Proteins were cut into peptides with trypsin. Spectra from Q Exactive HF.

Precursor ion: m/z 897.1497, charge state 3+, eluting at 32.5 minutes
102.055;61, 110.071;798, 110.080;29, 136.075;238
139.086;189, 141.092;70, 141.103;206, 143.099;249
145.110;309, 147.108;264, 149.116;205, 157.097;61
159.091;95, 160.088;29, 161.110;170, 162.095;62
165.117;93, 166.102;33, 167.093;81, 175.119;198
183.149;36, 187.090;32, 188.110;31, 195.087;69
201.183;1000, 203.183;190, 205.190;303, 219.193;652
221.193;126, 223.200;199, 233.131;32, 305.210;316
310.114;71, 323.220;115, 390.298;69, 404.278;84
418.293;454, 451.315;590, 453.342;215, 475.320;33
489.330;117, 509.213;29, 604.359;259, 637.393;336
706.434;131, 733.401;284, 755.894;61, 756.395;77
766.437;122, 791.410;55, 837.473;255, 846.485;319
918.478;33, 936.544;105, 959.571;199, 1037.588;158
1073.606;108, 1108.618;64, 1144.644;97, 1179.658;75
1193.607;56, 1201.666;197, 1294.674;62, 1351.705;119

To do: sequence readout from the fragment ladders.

The precursor at m/z 897.1497, charge 3+, has a neutral mass of 2688.427 Da.

Starting from water plus a proton (19.018), the y series reads from the C-terminus:
y1 451.315: +432.297 = K(+304.21)
y2 637.393: +186.078 = W
y3 766.437: +129.044 = E
y4 837.473: +71.036 = A
y5 936.544: +99.071 = V
y6 1037.588: +101.044 = T
y7 1108.618: +71.030 = A
y8 1179.658: +71.040 = A
y9 1294.674: +115.016 = D
y10 1351.705: +57.031 = G
From: last y ion; to: whole peptide (MH+); difference: 1337.73 = a stretch that the mass alone does not identify

b ions in order from the N-terminus, measured from a proton (1.007):
b1 418.293: +417.286 = L/I with the terminal +304.21
b2 489.330: +71.037 = A
b3 604.359: +115.029 = D
b4 733.401: +129.042 = E
b5 846.485: +113.084 = L/I
b6 959.571: +113.086 = L/I
b7 1073.606: +114.035 = N
b8 1144.644: +71.038 = A
b9 1201.666: +57.022 = G

b 1201.666 plus y 1351.705 differs from the neutral mass plus two protons by 137.07 = H

Sequence matched: (+304.21)-LADELINAGHGDAATVAEWK(+304.21) (theoretical mass 2688.433 Da). Caveat: nothing in these steps tells L from I.

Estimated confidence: 0.99
Peak annotations: 451.315 [y1] | 637.393 [y2] | 766.437 [y3] | 837.473 [y4] | 936.544 [y5] | 1037.588 [y6] | 1108.618 [y7] | 1179.658 [y8] | 1294.674 [y9] | 1351.705 [y10] | 418.293 [b1] | 489.330 [b2] | 604.359 [b3] | 733.401 [b4] | 846.485 [b5] | 959.571 [b6] | 1073.606 [b7] | 1144.644 [b8] | 1201.666 [b9] | 755.894 [b12 2+] | 791.410 [b13 2+] | 918.478 [b16-NH3 2+] | 390.298 [a1] | 167.093 [internal GH-CO] | 195.087 [internal GH] | 310.114 [internal HGD] | 102.055 [E immonium] | 110.071 [H immonium] | 159.091 [W immonium] | 305.210 [intact tag] | 756.395 [b12 2+ M+1]